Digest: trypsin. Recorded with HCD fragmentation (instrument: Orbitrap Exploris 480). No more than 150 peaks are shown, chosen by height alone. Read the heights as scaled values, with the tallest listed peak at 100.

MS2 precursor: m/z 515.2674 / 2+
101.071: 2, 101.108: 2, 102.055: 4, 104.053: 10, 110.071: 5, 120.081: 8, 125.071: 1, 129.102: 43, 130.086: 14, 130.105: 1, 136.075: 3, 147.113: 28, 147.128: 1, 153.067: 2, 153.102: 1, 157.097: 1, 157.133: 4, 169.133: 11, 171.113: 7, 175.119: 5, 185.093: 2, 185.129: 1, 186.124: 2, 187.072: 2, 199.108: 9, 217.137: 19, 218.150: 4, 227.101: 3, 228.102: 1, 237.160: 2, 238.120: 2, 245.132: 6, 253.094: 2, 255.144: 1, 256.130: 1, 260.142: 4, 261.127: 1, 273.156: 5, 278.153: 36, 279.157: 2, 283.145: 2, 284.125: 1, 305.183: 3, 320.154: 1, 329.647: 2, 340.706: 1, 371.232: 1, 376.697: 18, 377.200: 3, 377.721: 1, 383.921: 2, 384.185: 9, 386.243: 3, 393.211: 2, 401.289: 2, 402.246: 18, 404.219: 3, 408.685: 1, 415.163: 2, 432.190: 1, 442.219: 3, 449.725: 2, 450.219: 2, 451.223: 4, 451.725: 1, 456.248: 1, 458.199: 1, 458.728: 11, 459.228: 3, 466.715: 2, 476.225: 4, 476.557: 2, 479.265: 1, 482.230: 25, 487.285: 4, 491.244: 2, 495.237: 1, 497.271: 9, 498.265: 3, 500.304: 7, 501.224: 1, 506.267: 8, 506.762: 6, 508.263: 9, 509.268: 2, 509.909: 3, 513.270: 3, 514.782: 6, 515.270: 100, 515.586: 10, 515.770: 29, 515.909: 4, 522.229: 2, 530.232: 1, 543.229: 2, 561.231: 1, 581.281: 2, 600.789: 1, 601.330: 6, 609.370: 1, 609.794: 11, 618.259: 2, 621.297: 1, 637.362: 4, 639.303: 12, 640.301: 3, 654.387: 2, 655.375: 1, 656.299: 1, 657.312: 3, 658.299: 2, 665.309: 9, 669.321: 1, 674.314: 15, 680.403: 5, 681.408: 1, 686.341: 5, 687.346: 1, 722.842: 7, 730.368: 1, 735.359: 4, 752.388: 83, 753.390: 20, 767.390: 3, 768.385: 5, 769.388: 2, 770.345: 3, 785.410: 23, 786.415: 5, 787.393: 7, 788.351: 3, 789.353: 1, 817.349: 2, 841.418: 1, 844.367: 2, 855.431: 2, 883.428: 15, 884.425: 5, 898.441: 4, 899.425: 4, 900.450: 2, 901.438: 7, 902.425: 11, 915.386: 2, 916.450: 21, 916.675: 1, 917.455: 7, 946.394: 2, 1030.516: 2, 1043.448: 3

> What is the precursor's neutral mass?
1028.520 Da, where the mass equals 2 times (m/z − 1.00728).

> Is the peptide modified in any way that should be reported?
Nope.

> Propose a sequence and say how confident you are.
IMVRHDMK (90%)

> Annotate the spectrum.
515.270 [prec++], 752.388 [b6+], 129.102 [y1-H2O+], 278.153 [y2+], 515.770 [prec++ isotope], 147.113 [y1+], 785.410 [y6+], 916.450 [y7+], 753.390 [b6+ isotope], 217.137 [a2+], 376.697 [b6++], 883.428 [b7+], 130.086 [y1-NH3+], 458.728 [y7++], 104.053 [Imm-M], 508.263 [int. VRHD], 506.267 [prec-H2O++], 500.304 [b4+], 917.455 [y7+ isotope], 245.132 [b2+], 506.762 [prec-NH3++], 884.425 [b7+ isotope], 786.415 [y6+ isotope], 686.341 [y5+], 110.071 [Imm-H], 768.385 [y6-NH3+], 898.441 [y7-H2O+], 260.142 [y2-H2O+], 735.359 [b6-NH3+], 637.362 [b5+], 899.425 [y7-NH3+], 377.200 [b6++ isotope], 442.219 [b7++], 459.228 [y7++ isotope], 393.211 [y6++], 279.157 [y2+ isotope], 855.431 [a7+], 253.094 [int. HD], 450.219 [y7-NH3++], 449.725 [y7-H2O++], 101.108 [Imm-K], 769.388 [y6-NH3+ isotope], 509.268 [int. VRHD isotope], 130.105 [y1-H2O+ isotope], 261.127 [y2-NH3+], 669.321 [y5-NH3+], 687.346 [y5+ isotope], 609.370 [a5+]
Probable co-eluting peptide: TPEGMKDGEAQPSAK (3+, m/z 515.91): 199.108 [b2+], 218.150 [y2+], 305.183 [y3+], 601.330 [y6+], 787.393 [y8+], 902.425 [y9+], 1030.516 [y10+]